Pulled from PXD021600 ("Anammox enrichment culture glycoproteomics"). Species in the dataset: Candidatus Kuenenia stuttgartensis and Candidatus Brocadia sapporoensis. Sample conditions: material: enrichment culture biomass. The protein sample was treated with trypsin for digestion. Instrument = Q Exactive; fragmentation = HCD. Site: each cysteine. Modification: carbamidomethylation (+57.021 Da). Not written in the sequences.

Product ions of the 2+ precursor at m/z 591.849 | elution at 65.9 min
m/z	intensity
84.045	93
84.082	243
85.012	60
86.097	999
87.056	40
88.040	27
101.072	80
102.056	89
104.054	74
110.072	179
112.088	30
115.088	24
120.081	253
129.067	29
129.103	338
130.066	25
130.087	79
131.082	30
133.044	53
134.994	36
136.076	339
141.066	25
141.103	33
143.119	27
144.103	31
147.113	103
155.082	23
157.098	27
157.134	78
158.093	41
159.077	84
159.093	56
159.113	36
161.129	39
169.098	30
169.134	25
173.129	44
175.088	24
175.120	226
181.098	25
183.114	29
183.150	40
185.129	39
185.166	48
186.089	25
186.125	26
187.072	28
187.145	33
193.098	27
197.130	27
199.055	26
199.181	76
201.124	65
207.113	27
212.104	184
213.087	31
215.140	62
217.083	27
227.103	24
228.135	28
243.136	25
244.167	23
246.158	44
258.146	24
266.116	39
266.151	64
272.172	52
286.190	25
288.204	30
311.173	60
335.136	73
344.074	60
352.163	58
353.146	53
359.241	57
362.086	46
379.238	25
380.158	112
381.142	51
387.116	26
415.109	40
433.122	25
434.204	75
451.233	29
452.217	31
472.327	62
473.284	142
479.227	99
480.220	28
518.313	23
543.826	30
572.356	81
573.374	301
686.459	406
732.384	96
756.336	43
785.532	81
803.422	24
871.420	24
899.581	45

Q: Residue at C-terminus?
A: R = arginine.

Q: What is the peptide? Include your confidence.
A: EGPNVITIIAR
Posterior probability: 99%

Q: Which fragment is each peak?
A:
86.097	imm. L/I
686.459	y6
573.374	y5
175.120	y1
380.158	b4-H2O
479.227	b5-H2O
84.045	imm. E-H2O
102.056	a1
159.077	a2
785.532	y7
472.327	y4
311.173	internal PNV
359.241	y3
381.142	b4-NH3
899.581	y8
246.158	y2
158.093	y1-NH3
87.056	imm. N
266.116	b3-H2O
112.088	imm. R-NH3
187.072	b2
Probable co-eluting peptide: CMSACVGQIR (2+), giving y2 288.204, y4 473.284, y5 572.356, y6 732.384, y7 803.422